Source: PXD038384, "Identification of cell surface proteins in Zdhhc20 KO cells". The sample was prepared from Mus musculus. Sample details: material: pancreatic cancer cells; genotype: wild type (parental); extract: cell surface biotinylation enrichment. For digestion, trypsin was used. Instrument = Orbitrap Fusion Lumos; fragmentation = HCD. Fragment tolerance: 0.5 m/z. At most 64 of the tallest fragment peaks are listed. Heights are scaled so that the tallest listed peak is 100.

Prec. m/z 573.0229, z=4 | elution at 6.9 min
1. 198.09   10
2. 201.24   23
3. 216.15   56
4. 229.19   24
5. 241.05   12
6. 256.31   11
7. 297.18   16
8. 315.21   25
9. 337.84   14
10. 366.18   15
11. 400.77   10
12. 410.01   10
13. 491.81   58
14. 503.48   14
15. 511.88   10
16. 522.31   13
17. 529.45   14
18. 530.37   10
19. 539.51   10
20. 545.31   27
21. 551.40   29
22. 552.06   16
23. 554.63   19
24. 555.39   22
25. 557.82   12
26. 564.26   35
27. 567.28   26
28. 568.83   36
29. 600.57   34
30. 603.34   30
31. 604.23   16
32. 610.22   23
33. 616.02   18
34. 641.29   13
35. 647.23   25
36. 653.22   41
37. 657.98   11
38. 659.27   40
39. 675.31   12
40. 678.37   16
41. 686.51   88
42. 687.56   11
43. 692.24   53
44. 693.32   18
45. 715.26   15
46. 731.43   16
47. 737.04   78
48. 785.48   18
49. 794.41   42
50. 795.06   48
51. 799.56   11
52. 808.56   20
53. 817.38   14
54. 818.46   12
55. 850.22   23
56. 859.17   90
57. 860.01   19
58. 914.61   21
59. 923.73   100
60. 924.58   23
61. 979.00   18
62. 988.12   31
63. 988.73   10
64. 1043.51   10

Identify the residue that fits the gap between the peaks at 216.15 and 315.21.
The gap comes to 99.06. The residue that fits is valine (V), residue mass 99.07.

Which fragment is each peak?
{"y5": 603.34, "y6^2 +A": 337.84, "y7 +G": 731.43, "y11": 1043.51, "y11^2": 522.31, "y12^2 +R": 600.57, "y13^2 +D": 657.98, "y14^2 +G": 686.51, "y15^2 +T": 737.04, "y15^3": 491.81, "y16^2 +D": 794.41, "y17^2 +E": 859.17, "y18^2 +E": 923.73, "y19^2 +E": 988.12, "y19^3": 659.27, "b2 +SK": 216.15, "b3 +V": 315.21, "b7": 817.38, "b16^2": 808.56, "b2-H2O": 198.09, "b3-H2O": 297.18, "p-H2O^4": 568.83, "y5 M+1": 604.23}

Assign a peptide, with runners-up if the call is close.
SKVEEEDTGDRPGASGAGNREK
Confidence: near certain, 99%
Alternatives: none close

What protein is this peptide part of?
EH domain binding protein 1-like 1 (Ehbp1l1, E9QP49), residues 376 to 397.